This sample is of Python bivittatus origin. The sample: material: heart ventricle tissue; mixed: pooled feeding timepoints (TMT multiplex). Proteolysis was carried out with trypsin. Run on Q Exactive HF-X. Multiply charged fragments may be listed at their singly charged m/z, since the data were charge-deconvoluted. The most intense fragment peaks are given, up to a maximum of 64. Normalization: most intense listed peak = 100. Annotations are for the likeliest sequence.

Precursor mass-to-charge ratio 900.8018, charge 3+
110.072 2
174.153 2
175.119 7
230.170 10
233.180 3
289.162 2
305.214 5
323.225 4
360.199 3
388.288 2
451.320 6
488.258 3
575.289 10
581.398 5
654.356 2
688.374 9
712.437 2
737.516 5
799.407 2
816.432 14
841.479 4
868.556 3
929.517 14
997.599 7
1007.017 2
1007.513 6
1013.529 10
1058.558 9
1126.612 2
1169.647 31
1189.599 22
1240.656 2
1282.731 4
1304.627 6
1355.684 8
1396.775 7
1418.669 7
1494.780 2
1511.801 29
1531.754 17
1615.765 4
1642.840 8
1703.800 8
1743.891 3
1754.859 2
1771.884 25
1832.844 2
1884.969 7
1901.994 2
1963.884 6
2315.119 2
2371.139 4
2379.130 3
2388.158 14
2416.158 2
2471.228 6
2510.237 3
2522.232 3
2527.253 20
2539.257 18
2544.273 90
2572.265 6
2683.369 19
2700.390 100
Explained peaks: 175.12 = y1, 289.16 = y2, 360.20 = y3, 488.26 = y4, 575.29 = y5, 688.37 = y6, 816.43 = y7, 929.52 = y8, 1058.56 = y9, 1189.60 = y10, 1304.63 = y11, 1418.67 = y12, 1531.75 = y13, 1703.80 = y15, 1832.84 = y16, 1963.88 = y17, 737.52 = b1, 868.56 = b2, 997.60 = b3, 1169.65 = b5, 1282.73 = b6, 1396.78 = b7, 1511.80 = b8, 1642.84 = b9, 1771.88 = b10, 1884.97 = b11, 1007.02 = b12++, 799.41 = y7-NH3, 1494.78 = b8-NH3, 1754.86 = b10-NH3, 1743.89 = a10, 2700.39 = precursor, 305.21 = whole tag
Best candidate: (tmtpro)-K(tmtpro)MEGDLNDMEIQLSQANR (99%)
Mods: a TMTpro tag on the N-terminus and a TMTpro tag on K1; Chemical formula: C100[13C]14H192N28[15N]4O38S2; Precursor error: -1.2 ppm; Matched intensity: 59%; Bond coverage: 16 of 17; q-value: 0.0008; Species: Python bivittatus; Residues whose order the peaks leave open: G4-D5